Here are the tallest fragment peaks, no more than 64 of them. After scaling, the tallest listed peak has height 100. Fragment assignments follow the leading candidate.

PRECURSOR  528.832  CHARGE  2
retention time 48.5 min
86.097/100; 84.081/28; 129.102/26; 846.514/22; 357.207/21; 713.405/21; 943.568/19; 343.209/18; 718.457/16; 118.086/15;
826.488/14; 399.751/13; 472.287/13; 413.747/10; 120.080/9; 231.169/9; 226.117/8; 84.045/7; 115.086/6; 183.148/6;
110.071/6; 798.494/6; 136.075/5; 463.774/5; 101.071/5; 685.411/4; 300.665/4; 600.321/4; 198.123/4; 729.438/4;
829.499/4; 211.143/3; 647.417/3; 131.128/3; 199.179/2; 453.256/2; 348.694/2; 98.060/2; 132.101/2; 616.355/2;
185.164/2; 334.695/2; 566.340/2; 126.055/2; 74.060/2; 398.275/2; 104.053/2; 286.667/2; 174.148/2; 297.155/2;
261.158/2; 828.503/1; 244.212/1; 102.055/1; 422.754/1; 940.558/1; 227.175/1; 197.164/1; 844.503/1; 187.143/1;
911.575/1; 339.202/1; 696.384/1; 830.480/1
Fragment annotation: 118.09 y1 +V | 231.17 y2 +L | 647.42 y5 +RFL | 718.46 y6 +A | 846.51 y7 +Q | 943.57 y8 +P | 472.29 y8^2 | 211.14 b2 +IP | 339.20 b3 +Q | 566.34 b5 +AR | 713.41 b6 +F | 357.21 b6^2 | 826.49 b7 +L | 413.75 b7^2 | 463.77 y8-NH3^2 | 696.38 b6-NH3 | 348.69 b6-NH3^2 | 183.15 a2 | 685.41 a6 | 798.49 a7 | 198.12 PQ-CO internal | 199.18 LL-CO internal | 226.12 PQ internal | 227.18 LL internal | 261.16 FL internal | 297.16 PQA internal | 453.26 PQAR internal | 600.32 PQARF internal | 84.05 Imm-Q-NH3 | 86.10 Imm-L/I | 101.07 Imm-Q | 120.08 Imm-F
Sequences that fit:
1. IPQARFLLV (confidence 0.99)
Mods: none
Backbone bonds with an ion: 8 of 8
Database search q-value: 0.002
Taxon: Homo sapiens
Observed mass: 1055.649 Da
Order taken from the database: none

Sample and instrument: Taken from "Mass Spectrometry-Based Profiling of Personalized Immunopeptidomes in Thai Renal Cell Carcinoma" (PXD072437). Species sampled: Homo sapiens. The sample: material: kidney tumour tissue; clinical group: renal cell carcinoma; extract: HLA class I immunopeptides (W6/32 immunoprecipitation); fraction: 8. The analysis was done without digesting the sample with a protease. MS used: Q Exactive HF.